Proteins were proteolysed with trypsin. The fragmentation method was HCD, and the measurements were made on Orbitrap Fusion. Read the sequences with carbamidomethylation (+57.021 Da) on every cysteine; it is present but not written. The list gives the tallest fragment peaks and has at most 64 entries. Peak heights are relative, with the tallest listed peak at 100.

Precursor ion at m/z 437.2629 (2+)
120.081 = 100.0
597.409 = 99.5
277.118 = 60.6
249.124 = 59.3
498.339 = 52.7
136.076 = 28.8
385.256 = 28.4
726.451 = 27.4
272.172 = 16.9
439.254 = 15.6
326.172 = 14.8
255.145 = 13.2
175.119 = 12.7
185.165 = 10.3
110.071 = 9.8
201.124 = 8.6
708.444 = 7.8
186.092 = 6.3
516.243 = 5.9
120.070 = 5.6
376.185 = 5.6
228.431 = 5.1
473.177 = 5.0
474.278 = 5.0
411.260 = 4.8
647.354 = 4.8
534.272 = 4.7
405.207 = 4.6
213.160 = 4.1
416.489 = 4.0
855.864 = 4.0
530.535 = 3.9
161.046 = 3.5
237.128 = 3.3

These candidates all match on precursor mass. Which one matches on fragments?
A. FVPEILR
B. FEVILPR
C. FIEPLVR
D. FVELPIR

B
Matches among the b and y ions: 2 for A, 8 for B, 2 for C and 5 for D.

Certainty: very strong
What each peak is: 120.081 is imm(F); 175.119 is y1; 185.165 is internal VI-CO; 213.160 is internal VI; 249.124 is a2; 255.145 is y2-NH3; 272.172 is y2; 277.118 is b2; 376.185 is b3; 385.256 is y3; 498.339 is y4; 597.409 is y5; 708.444 is y6-H2O; 726.451 is y6